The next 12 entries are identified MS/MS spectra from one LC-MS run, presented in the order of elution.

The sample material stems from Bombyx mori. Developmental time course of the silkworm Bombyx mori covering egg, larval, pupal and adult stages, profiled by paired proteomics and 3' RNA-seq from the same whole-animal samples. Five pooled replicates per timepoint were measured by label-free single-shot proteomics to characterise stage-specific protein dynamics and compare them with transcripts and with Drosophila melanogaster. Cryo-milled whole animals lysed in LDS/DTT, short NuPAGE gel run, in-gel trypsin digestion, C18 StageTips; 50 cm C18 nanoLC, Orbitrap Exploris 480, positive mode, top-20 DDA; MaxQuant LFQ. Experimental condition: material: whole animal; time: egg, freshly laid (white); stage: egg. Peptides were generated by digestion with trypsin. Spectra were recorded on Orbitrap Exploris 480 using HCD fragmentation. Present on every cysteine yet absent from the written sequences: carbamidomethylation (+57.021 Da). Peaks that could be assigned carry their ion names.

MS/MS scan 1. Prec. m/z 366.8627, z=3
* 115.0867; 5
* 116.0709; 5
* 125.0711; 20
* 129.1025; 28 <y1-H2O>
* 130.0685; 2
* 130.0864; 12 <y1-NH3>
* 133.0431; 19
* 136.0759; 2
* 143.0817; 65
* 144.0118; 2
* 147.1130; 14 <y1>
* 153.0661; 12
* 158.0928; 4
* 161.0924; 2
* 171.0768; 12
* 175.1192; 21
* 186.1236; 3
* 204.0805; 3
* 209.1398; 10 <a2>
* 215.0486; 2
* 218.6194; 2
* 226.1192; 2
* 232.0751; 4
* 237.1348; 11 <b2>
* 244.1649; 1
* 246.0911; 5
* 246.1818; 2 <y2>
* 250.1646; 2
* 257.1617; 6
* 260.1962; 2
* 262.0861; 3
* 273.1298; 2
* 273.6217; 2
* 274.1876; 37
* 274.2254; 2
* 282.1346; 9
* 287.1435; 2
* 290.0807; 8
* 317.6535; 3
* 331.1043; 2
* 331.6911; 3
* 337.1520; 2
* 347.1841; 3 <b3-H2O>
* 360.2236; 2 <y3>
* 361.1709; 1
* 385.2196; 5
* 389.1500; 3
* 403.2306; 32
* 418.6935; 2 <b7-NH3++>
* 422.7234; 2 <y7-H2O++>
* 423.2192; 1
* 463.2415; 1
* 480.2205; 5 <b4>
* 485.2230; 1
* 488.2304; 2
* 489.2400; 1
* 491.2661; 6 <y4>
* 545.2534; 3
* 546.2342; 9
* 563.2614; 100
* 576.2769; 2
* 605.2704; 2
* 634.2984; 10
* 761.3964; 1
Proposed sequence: HVQDKMNVK
Probability correct: 0.90
Also possible: none close
Formula: C46H79N15O14S
Theoretical neutral mass: 1097.5652 Da

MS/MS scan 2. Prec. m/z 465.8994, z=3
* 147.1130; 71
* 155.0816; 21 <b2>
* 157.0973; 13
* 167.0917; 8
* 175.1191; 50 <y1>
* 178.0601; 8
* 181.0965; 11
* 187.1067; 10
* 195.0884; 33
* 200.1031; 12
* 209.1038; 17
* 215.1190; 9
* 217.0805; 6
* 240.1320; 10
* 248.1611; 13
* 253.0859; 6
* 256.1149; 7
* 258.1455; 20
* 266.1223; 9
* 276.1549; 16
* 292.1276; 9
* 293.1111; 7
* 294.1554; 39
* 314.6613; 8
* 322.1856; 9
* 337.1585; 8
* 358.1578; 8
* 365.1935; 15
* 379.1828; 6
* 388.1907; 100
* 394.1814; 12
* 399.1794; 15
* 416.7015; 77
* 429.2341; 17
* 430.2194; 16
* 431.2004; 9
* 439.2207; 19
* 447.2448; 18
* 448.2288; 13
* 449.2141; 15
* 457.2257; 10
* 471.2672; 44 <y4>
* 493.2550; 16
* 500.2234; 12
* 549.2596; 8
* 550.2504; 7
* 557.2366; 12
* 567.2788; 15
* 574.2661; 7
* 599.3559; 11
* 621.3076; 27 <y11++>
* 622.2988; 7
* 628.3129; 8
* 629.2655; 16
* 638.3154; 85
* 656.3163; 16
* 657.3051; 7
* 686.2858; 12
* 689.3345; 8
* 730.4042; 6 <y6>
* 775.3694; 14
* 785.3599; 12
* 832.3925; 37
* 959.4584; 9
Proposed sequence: GPPGQDNMKPAQR
Probability correct: 0.90
Also possible: none close
Formula: C57H94N20O19S
Theoretical neutral mass: 1394.6725 Da

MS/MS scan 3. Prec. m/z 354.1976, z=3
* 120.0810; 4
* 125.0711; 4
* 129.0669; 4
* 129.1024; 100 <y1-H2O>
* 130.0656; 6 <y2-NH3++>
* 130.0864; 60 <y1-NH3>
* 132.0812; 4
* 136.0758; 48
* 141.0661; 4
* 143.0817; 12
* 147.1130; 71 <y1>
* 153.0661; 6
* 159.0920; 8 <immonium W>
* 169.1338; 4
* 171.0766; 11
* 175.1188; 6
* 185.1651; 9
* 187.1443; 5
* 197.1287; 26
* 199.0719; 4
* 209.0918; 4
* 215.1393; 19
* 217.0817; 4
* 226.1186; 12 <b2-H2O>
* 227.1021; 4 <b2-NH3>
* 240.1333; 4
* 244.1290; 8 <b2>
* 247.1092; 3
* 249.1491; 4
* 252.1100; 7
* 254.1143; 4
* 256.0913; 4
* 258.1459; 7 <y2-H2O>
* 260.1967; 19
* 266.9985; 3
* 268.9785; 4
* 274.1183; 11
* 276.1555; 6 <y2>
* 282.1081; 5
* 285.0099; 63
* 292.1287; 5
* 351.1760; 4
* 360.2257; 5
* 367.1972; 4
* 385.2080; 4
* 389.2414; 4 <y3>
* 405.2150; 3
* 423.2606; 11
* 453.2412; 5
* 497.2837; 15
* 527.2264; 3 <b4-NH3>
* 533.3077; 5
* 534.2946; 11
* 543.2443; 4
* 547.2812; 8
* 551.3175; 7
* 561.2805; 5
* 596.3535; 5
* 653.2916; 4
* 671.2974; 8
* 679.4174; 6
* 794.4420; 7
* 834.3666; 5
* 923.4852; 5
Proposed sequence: KDWNKIEK
Probability correct: 0.98
Also possible: none close
Formula: C48H77N13O14
Theoretical neutral mass: 1059.5713 Da

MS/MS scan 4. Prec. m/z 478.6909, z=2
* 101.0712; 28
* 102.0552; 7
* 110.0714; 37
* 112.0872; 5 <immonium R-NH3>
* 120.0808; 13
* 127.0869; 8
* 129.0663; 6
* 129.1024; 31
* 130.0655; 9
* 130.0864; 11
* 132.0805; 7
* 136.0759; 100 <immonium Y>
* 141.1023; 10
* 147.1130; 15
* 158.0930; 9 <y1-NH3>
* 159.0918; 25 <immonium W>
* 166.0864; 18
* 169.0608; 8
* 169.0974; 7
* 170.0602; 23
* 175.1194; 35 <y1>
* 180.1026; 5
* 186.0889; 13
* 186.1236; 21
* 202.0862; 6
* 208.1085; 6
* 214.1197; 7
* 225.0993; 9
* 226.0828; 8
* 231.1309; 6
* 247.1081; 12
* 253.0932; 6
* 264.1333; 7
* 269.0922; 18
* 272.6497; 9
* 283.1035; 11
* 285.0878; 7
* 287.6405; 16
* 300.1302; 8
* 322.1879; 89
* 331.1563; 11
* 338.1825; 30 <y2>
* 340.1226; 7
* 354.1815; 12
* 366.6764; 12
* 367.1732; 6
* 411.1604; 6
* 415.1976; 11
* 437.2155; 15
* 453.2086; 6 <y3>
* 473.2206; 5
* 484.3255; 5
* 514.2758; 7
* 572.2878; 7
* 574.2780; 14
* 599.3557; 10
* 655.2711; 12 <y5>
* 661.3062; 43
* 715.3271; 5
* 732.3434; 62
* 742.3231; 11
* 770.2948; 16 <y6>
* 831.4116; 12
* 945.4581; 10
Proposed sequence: WDSDDYR
Probability correct: 0.98
Also possible: none close
Formula: C41H53N11O16
Theoretical neutral mass: 955.3672 Da

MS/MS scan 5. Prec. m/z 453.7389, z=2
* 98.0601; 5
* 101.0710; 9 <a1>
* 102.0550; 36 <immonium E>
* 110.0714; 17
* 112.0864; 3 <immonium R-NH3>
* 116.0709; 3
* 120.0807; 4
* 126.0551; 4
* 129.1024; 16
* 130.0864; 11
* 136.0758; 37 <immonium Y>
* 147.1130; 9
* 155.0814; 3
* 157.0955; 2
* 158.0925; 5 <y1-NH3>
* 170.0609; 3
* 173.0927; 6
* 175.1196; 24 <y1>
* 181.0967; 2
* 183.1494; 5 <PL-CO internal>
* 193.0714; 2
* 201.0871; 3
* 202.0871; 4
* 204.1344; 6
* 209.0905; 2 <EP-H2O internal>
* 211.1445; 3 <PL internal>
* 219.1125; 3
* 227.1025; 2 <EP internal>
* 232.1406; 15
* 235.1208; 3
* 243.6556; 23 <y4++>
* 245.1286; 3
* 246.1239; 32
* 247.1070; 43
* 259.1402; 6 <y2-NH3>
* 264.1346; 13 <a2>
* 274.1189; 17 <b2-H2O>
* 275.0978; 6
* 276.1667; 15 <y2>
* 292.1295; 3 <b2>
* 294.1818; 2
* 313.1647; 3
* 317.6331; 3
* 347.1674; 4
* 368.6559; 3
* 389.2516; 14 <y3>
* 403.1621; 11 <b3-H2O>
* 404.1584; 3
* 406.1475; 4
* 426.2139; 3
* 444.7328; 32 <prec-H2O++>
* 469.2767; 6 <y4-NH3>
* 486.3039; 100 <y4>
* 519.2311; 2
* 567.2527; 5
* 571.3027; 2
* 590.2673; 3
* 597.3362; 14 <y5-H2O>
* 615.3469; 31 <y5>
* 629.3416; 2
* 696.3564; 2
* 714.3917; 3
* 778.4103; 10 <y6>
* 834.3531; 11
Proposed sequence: QYEPLTR
Probability correct: 0.99
Also possible: none close
Formula: C40H63N11O13
Theoretical neutral mass: 905.4607 Da

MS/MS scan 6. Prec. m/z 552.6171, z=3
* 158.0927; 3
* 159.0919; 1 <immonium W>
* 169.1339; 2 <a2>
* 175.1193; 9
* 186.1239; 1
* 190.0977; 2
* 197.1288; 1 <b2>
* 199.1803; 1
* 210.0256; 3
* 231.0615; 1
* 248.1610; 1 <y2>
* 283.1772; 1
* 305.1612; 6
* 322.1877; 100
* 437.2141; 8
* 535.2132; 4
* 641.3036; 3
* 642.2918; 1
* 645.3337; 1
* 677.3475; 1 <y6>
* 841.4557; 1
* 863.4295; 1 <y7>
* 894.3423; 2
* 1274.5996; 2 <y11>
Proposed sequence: VPGKPNAEWNSEVTK
Probability correct: 0.90
Also possible: none close
Formula: C73H114N20O24
Theoretical neutral mass: 1654.8315 Da

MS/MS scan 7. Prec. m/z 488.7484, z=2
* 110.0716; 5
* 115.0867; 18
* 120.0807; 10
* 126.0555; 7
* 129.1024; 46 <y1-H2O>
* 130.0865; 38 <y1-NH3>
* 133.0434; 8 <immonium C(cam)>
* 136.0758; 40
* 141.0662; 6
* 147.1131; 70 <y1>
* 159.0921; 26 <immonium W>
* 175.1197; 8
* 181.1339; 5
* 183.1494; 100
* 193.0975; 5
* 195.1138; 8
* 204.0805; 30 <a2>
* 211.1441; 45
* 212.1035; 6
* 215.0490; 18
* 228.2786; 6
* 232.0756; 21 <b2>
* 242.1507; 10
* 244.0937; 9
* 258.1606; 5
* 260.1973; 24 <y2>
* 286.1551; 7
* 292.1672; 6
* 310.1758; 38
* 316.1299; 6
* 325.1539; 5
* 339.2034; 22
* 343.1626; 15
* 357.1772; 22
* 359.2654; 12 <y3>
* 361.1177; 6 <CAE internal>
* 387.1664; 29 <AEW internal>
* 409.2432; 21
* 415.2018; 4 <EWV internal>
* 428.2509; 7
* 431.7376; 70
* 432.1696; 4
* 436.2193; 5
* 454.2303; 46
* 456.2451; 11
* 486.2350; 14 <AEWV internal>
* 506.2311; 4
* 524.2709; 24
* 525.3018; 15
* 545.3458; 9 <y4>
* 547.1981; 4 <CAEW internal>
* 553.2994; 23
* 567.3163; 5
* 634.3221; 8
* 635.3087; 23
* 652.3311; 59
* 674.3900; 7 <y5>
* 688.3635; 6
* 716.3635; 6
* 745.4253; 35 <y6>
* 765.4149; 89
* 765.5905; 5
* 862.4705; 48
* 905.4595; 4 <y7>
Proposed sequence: ACAEWVLK
Probability correct: 0.99
Also possible: none close
Formula: C44H69N11O12S
Theoretical neutral mass: 975.4848 Da

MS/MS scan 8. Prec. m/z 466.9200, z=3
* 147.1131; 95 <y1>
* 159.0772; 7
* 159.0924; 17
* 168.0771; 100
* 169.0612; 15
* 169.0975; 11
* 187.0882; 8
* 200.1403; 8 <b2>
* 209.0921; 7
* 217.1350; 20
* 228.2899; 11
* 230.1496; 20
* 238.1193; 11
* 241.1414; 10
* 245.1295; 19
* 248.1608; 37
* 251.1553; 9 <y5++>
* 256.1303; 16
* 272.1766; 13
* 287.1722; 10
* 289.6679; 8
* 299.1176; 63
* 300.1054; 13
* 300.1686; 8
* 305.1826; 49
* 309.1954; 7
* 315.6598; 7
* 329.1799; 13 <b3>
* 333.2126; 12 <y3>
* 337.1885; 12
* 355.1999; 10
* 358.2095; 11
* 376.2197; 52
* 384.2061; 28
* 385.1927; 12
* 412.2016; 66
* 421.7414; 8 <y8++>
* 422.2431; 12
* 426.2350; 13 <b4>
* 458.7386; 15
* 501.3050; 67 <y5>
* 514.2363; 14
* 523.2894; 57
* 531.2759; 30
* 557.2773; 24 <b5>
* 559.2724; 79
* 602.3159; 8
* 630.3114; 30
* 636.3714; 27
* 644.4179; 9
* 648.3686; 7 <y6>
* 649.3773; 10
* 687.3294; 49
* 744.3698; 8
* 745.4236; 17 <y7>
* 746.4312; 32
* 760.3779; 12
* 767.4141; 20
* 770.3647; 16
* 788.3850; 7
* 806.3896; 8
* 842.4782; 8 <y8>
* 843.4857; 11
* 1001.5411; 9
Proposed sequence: AKEPMPPFPASVK
Probability correct: 0.99
Also possible: none close
Formula: C65H103N15O17S
Theoretical neutral mass: 1397.7377 Da

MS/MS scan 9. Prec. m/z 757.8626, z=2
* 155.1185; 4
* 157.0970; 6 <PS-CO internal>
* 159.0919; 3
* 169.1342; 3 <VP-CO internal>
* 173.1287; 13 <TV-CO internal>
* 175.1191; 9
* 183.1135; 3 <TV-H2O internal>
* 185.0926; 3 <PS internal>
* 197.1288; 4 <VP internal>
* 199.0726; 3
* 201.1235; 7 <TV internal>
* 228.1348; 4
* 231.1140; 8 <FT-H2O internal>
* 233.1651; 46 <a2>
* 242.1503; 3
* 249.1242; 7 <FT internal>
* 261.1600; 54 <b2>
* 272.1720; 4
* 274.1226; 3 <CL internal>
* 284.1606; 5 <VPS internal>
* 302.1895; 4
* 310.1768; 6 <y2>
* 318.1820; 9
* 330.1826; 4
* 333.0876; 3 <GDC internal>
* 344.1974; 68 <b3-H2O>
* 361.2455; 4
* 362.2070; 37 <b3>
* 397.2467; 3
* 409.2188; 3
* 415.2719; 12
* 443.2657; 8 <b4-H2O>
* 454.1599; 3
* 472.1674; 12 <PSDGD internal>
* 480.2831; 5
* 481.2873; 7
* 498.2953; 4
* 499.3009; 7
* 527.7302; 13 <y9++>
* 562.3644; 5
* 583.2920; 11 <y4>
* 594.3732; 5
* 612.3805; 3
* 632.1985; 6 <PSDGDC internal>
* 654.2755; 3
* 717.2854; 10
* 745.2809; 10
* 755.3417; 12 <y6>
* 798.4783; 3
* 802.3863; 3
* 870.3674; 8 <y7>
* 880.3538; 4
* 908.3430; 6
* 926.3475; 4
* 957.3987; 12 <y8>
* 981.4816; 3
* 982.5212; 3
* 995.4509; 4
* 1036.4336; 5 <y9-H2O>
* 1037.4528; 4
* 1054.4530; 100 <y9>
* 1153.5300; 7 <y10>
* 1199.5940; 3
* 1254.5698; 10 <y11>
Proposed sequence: IFTVPSDGDCLYK
Probability correct: 0.99
Also possible: none close
Formula: C68H103N15O22S
Theoretical neutral mass: 1513.7123 Da

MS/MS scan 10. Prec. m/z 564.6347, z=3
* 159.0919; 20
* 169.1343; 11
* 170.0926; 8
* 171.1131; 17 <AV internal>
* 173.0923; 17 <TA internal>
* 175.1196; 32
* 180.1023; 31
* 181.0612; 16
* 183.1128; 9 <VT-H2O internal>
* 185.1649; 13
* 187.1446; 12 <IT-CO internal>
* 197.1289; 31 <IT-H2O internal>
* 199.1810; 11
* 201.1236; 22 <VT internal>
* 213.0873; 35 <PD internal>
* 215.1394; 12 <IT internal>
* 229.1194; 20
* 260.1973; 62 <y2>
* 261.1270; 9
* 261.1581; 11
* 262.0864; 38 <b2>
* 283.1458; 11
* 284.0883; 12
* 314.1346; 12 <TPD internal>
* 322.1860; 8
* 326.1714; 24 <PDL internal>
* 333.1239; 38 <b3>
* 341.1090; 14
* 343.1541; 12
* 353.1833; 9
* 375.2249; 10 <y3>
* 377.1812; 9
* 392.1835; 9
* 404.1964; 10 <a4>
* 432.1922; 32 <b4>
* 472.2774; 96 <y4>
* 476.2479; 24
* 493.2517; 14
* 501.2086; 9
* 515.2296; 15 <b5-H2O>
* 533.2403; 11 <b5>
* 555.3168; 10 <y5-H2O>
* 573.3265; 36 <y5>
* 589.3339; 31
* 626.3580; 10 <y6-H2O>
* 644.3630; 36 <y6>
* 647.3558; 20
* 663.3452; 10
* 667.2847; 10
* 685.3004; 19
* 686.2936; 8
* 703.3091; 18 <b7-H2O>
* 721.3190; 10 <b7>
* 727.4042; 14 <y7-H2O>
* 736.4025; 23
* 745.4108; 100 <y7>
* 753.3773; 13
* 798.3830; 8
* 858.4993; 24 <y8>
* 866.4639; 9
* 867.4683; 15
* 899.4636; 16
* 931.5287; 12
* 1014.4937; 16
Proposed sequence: NM(+15.99)AVTTSLITATPDLK
Probability correct: 0.99
Also possible: none close
Formula: C72H126N18O26S
Theoretical neutral mass: 1690.8811 Da
Looks chimeric with: LDYFIVSDR (2+, m/z 564.29): y1 175.12, b2 229.12, y3 377.18, b3 392.18, y4 476.25, y5 589.33, y6 736.40, y7 899.46, y8 1014.49

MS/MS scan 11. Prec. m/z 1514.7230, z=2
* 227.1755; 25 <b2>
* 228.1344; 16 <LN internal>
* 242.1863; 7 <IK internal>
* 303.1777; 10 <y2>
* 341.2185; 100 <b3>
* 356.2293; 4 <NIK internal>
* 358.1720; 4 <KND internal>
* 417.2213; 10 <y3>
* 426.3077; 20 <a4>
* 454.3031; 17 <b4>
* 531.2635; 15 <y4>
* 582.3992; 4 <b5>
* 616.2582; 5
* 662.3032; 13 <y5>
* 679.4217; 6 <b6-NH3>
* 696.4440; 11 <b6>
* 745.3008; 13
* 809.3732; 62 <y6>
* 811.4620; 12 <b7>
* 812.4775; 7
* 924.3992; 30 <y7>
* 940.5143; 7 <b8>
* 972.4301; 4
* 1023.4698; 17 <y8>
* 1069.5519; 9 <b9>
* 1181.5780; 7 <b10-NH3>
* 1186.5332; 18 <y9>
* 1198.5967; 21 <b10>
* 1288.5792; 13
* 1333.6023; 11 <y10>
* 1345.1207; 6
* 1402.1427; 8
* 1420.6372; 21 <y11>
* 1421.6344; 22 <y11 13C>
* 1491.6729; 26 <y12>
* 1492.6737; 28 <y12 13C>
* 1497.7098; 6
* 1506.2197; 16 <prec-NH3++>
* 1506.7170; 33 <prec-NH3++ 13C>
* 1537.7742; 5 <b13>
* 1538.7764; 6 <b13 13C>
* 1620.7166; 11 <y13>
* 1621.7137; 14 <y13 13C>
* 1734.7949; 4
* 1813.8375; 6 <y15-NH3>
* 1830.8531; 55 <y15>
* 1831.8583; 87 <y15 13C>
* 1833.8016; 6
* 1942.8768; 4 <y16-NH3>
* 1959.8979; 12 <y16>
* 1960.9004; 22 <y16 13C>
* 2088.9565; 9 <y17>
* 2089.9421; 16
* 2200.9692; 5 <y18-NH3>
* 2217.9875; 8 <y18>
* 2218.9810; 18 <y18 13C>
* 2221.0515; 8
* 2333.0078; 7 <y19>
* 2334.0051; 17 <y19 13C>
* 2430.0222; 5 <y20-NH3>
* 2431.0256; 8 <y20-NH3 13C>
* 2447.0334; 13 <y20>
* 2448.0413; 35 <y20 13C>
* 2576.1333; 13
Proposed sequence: LLNIKNDEEEPLEASFYVDFMNNQR
Probability correct: 0.99
Also possible: none close
Formula: C133H202N34O45S
Theoretical neutral mass: 3027.4284 Da

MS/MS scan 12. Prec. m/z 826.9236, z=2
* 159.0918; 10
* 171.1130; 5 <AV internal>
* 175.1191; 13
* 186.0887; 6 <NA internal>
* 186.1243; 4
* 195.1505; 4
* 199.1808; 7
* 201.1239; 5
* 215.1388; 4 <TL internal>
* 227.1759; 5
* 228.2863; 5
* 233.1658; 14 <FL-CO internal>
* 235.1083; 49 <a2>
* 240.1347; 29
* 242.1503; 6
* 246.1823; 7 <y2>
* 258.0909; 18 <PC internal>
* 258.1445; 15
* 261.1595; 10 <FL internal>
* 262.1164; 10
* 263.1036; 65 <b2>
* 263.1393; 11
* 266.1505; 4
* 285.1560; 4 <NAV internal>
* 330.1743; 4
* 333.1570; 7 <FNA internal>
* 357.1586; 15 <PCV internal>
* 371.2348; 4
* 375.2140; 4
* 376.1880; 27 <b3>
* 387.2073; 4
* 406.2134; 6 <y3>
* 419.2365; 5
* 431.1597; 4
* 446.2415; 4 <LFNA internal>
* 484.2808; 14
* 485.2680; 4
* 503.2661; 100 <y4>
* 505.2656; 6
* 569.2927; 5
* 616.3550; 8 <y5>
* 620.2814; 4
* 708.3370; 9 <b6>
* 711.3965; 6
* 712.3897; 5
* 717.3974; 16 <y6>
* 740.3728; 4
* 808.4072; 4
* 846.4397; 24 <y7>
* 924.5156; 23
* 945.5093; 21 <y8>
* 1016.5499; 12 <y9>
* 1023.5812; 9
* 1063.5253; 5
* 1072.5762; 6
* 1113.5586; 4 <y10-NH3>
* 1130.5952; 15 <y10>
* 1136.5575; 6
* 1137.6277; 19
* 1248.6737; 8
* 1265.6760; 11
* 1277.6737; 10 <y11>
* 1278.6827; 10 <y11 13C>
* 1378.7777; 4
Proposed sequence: DFLFNAVETLPCVK
Probability correct: 0.99
Also possible: none close
Formula: C76H117N17O22S
Theoretical neutral mass: 1651.8280 Da